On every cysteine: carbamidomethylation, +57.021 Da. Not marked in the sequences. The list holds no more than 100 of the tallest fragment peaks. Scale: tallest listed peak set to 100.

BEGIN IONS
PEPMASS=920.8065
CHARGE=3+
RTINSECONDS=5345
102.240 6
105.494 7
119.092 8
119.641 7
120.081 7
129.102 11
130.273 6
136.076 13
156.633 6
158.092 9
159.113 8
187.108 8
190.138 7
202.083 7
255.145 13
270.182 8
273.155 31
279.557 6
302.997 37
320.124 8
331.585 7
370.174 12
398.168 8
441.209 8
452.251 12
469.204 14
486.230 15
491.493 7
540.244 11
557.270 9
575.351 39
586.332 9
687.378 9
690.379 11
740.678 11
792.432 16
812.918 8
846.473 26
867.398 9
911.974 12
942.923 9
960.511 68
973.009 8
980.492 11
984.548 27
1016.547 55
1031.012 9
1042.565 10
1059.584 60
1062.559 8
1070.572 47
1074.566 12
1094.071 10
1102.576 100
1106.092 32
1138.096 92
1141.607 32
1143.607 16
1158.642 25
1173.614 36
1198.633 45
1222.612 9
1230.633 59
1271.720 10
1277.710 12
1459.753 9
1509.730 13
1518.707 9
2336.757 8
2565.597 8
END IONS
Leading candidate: GSGVNAAGDGTIREGM[Oxidation]LVVNGVDLLSSR
Probability correct: 90%
Other possibilities: -
Modifications: oxidation on M16; Formula: C113H194N36O42S; Error: +3.8 ppm; Share of listed intensity explained: 65%; Backbone bonds with an ion: 13 of 27; Taxon: Homo sapiens; Neutral mass: 2759.398 Da; Order taken from the database: G1-G3, G8-D9, G10-M16, G21-V22, L24-R28
Identified fragments: 575.351 = y5 | 690.379 = y6 +D | 846.473 = y8 +GV | 960.511 = y9 +N | 1059.584 = y10 +V | 1158.642 = y11 +V | 1271.720 = y12 +L | 1016.547 = y19++ | 1102.576 = y21++ +GD | 1138.096 = y22++ +A | 1173.614 = y23++ +A | 1230.633 = y24++ +N | 202.083 = b3 +GSG | 486.230 = b6 +VNA | 557.270 = b7 +A | 158.092 = y1-NH3 | 1042.565 = y10-NH3 | 984.548 = y19-CH4SO++ | 1070.572 = y21-CH4SO++ | 1094.071 = y21-NH3++ | 1106.092 = y22-CH4SO++ | 1141.607 = y23-CH4SO++ | 1198.633 = y24-CH4SO++ | 398.168 = b5-NH3 | 469.204 = b6-NH3 | 540.244 = b7-NH3

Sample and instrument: The sample was sourced from Homo sapiens. Sample details: material: saliva; clinical group: healthy. Protease: trypsin. For these spectra the fragmentation method was HCD.